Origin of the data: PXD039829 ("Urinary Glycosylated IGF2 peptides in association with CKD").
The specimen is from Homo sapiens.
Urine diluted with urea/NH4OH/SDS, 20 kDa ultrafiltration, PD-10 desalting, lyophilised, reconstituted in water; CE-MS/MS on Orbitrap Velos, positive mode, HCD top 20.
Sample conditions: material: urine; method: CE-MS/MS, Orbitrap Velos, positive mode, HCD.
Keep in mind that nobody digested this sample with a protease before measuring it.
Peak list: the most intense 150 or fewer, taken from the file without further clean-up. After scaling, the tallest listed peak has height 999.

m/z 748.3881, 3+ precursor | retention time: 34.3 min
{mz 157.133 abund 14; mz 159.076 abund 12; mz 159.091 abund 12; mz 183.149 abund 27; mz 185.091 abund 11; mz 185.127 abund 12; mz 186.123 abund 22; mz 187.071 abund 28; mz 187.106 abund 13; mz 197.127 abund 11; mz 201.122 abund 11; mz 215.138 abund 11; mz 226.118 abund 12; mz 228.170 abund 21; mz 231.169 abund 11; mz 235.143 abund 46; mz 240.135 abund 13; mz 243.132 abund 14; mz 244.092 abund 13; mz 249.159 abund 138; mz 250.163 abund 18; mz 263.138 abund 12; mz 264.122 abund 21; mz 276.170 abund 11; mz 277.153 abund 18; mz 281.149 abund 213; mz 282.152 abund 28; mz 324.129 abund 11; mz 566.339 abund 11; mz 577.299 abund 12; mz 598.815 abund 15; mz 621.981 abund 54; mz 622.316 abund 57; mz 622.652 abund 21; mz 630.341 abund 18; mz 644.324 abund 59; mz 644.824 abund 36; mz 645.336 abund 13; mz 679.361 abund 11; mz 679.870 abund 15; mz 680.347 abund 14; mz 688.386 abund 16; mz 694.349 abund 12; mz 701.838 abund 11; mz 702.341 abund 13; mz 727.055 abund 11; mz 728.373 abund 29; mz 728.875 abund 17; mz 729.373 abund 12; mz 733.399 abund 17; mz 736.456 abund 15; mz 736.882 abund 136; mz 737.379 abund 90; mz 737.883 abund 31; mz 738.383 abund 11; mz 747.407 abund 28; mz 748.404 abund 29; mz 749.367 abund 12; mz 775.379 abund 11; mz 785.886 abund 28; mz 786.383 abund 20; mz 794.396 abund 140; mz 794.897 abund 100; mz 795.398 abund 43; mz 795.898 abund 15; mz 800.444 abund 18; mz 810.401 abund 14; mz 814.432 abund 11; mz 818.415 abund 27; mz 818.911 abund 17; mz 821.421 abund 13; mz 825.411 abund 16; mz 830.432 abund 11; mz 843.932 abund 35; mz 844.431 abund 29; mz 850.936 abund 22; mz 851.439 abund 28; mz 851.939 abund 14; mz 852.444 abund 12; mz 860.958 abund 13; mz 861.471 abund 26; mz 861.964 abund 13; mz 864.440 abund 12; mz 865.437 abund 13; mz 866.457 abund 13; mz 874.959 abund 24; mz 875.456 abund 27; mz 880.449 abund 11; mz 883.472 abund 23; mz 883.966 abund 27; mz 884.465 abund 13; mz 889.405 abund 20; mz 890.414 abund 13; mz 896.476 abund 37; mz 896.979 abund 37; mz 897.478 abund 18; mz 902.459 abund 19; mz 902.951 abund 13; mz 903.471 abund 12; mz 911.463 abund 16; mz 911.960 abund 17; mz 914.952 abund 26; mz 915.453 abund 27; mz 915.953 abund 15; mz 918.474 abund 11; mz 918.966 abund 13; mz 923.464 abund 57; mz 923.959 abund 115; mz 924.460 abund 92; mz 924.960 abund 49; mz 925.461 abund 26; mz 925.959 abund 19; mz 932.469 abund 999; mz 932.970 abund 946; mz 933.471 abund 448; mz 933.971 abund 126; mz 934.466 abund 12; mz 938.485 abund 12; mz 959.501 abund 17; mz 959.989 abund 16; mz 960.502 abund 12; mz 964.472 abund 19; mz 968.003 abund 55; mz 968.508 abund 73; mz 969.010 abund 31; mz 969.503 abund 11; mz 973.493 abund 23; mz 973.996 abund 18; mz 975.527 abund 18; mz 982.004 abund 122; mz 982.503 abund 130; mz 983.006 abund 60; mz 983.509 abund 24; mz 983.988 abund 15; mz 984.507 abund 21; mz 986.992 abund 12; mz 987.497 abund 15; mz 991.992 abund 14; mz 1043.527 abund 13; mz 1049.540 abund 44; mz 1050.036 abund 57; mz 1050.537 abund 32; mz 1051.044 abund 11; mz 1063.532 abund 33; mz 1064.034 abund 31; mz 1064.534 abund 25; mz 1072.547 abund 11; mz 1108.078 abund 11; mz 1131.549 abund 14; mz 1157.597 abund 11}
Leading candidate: YIGKDRKNPREDYLDVYV - near certain
Modified residues: none | Matched intensity: 65% | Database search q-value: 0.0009 | From protein: Complement factor B (CFB, P00751) | Protein positions: 410-427
Fragment annotation:
m/z 186.123: internal-GK
m/z 249.159: a(2)
m/z 250.163: a(2) 13C
m/z 263.138: y(2)-H2O
m/z 277.153: b(2)
m/z 281.149: y(2)
m/z 282.152: y(2) 13C
m/z 577.299: b(5)
m/z 679.361: b(11)^2+
m/z 728.373: b(12)-NH3^2+
m/z 728.875: b(12)-NH3^2+ 13C
m/z 729.373: b(12)-NH3^2+ 13C2
m/z 733.399: b(6)
m/z 736.882: b(12)^2+
m/z 737.379: b(12)^2+ 13C
m/z 737.883: b(12)^2+ 13C2
m/z 738.383: b(12)^2+ 13C3
m/z 818.415: b(13)^2+
m/z 818.911: b(13)^2+ 13C
m/z 825.411: y(13)-NH3^2+
m/z 866.457: b(14)-NH3^2+
m/z 874.959: b(14)^2+
m/z 875.456: b(14)^2+ 13C
m/z 923.464: b(15)-H2O^2+
m/z 923.959: b(15)-NH3^2+
m/z 924.460: b(15)-NH3^2+ 13C
m/z 924.960: b(15)-NH3^2+ 13C2
m/z 925.461: b(15)-NH3^2+ 13C3
m/z 932.469: b(15)^2+
m/z 932.970: b(15)^2+ 13C
m/z 933.471: b(15)^2+ 13C2
m/z 933.971: b(15)^2+ 13C3
m/z 973.493: b(16)-NH3^2+
m/z 973.996: b(16)-NH3^2+ 13C
m/z 975.527: b(8)
m/z 982.004: b(16)^2+
m/z 982.503: b(16)^2+ 13C
m/z 983.006: b(16)^2+ 13C2
m/z 983.509: b(16)^2+ 13C3
m/z 983.988: y(16)^2+
m/z 1063.532: b(17)^2+
m/z 1064.034: b(17)^2+ 13C
m/z 1064.534: b(17)^2+ 13C2